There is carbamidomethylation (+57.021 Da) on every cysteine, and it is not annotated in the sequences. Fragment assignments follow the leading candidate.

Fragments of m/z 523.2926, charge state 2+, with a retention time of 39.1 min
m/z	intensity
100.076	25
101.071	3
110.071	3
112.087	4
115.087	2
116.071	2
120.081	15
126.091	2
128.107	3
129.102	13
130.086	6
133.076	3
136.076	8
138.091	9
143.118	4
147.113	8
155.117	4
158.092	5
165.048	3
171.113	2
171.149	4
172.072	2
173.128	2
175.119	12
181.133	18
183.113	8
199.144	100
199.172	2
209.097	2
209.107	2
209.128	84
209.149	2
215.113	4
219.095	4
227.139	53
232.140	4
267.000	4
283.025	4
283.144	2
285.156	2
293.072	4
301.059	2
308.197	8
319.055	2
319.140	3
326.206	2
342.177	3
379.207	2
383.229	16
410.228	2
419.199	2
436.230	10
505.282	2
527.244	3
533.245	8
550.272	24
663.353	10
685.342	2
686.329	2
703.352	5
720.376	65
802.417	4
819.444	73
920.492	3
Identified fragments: [(175.119, "y1"), (232.140, "y2"), (379.207, "y3"), (436.230, "y4"), (550.272, "y5"), (663.353, "y6"), (720.376, "y7"), (819.444, "y8"), (410.228, "y8++"), (920.492, "y9"), (126.091, "b1"), (227.139, "b2"), (326.206, "b3"), (383.229, "b4"), (158.092, "y1-NH3"), (215.113, "y2-NH3"), (419.199, "y4-NH3"), (533.245, "y5-NH3"), (703.352, "y7-NH3"), (802.417, "y8-NH3"), (209.128, "b2-H2O"), (308.197, "b3-H2O"), (199.144, "a2"), (143.118, "int GI-CO"), (171.113, "int GI"), (172.072, "int NG"), (285.156, "int GIN"), (319.140, "int NGF"), (342.177, "int GING"), (112.087, "Imm-R-NH3"), (120.081, "Imm-F")]
Putative peptide: (+26.02)-VTVGINGFGR 90%
PTMs: an acetaldehyde adduct on the N-terminus
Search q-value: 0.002
From protein: Glyceraldehyde-3-phosphate dehydrogenase (DASC09_001690, A0AAV5QDP2)

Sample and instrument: The specimen is from Saccharomycopsis capsularis. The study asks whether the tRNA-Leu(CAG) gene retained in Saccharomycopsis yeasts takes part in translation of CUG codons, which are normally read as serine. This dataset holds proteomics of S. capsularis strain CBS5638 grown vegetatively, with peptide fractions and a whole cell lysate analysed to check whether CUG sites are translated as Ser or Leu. Proteins were subjected to digestion with trypsin. The peptide ions were fragmented by HCD; the mass spectrometer was Q Exactive.